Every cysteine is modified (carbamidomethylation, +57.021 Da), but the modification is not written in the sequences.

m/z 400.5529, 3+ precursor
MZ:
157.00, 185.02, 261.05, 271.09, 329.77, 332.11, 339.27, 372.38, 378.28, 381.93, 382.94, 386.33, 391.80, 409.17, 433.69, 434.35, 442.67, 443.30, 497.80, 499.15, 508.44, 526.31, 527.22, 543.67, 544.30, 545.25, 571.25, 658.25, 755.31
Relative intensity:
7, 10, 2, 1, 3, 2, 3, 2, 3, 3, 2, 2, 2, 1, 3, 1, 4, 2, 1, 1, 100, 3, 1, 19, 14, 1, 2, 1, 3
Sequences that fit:
1) LAMEALSHLSK - 99%
PTMs: none; Precursor mass error: -0.9 ppm; Cleavage: one end was not made by the enzyme; Order not shown by the fragments: A5-L6, S7-K11
Assigned peaks: 157.00 a2 | 185.02 b2 | 339.27 y9³⁺ | 378.28 y7²⁺ | 433.69 y8-H2O²⁺ | 442.67 y8²⁺ | 508.44 y9²⁺ | 543.67 y10²⁺ | 571.25 y5 | 755.31 y7

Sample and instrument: Recorded for this sample: run type: standard; material: synthetic tryptic peptide pool. Acquired on Orbitrap Fusion ETD with CID. Fragment tolerance: 0.5 m/z. Sample: chemically synthesised peptides.